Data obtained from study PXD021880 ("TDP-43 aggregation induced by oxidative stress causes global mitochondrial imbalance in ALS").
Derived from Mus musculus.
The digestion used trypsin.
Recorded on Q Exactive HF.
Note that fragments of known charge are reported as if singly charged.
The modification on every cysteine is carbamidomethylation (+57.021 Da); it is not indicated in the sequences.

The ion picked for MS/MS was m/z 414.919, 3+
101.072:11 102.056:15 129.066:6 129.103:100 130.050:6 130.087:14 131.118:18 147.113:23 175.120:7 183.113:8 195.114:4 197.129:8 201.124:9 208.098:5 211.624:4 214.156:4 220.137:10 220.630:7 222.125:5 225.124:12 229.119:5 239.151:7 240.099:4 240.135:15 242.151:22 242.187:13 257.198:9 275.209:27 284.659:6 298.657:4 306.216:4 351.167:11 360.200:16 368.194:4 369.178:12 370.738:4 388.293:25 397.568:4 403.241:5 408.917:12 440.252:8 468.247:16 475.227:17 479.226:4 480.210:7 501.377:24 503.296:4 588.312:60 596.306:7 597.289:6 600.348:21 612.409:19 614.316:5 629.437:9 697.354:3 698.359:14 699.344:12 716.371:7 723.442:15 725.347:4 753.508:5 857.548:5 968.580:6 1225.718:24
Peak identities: y1 147.113, y2 275.209, y3 388.293, y4 501.377, y5 629.437, y7 857.548, b5 614.316, y1-H2O 129.103, y1-NH3 130.087, y2-H2O 257.198, y5-NH3 612.409, y6-H2O 2+ 370.738, y8-H2O 968.580, b2-H2O 239.151, b2-NH3 240.135, b3-H2O 368.194, b3-NH3 369.178, b4-NH3 468.247, b5-H2O 596.306, b5-NH3 597.289, b5-H2O 2+ 298.657, b6-NH3 725.347, a1 101.072, precursor-H2O 3+ 408.917, imm(E) 102.056
Possible sequences:
1) QKEVEQLIKK	confident
Mods: none | Chemical formula: C55H99N15O17 | Calculated monoisotopic mass: 1241.7343 Da | Intensity explained: 48% | Taxon: Mus musculus | Precursor neutral mass: 1241.735 Da